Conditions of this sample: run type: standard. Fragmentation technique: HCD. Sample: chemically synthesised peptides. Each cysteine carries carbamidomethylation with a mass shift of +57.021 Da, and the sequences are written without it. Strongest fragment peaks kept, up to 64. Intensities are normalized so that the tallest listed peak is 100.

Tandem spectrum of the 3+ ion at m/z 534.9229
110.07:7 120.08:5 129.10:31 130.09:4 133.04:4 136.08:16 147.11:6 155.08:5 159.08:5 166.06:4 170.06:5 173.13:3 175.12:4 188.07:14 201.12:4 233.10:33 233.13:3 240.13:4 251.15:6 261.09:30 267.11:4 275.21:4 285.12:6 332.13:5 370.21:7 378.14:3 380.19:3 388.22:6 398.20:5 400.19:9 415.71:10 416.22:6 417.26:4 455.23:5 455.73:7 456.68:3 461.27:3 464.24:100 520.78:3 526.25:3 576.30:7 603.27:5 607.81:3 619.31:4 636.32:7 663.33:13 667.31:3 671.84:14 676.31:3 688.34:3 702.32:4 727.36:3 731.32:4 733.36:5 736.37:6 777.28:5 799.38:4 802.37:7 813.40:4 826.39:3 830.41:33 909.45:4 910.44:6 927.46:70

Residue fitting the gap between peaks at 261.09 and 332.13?
Gap 71.04: alanine (A), residue mass 71.04.

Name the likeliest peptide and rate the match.
MEAGSSLPPNSDRNK, very high, 99%

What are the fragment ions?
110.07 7 ?
120.08 5 ?
129.10 31 y_1-18
130.09 4 y_1-17
133.04 4 ?
136.08 16 ?
147.11 6 y_1
155.08 5 ?
159.08 5 ?
166.06 4 ?
170.06 5 ?
173.13 3 internal SL-28
175.12 4 ?
188.07 14 ?
201.12 4 internal SL
233.10 33 a_2
233.13 3 ?
240.13 4 ?
251.15 6 ?
261.09 30 b_2
267.11 4 ?
275.21 4 ?
285.12 6 ?
332.13 5 b_3
370.21 7 ?
378.14 3 ?
380.19 3 ?
388.22 6 ?
398.20 5 ?
400.19 9 ?
415.71 10 y_7(2+)
416.22 6 ?
417.26 4 y_3
455.23 5 y_8-18(2+)
455.73 7 y_8-17(2+)
456.68 3 ?
461.27 3 ?
464.24 100 y_8(2+)
520.78 3 y_9(2+)
526.25 3 ?
576.30 7 ?
603.27 5 ?
607.81 3 y_11(2+)
619.31 4 y_5
636.32 7 y_12(2+)
663.33 13 y_13-17(2+)
667.31 3 ?
671.84 14 y_13(2+)
676.31 3 ?
688.34 3 ?
702.32 4 ?
727.36 3 y_14-18(2+)
731.32 4 ?
733.36 5 y_6
736.37 6 y_14(2+)
777.28 5 ?
799.38 4 ?
802.37 7 ?
813.40 4 y_7-17
826.39 3 ?
830.41 33 y_7
909.45 4 y_8-18
910.44 6 y_8-17
927.46 70 y_8

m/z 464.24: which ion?
The ion observed at m/z 464.24 is y_8(2+). It represents the last 8 residues (PPNSDRNK), charge 2+.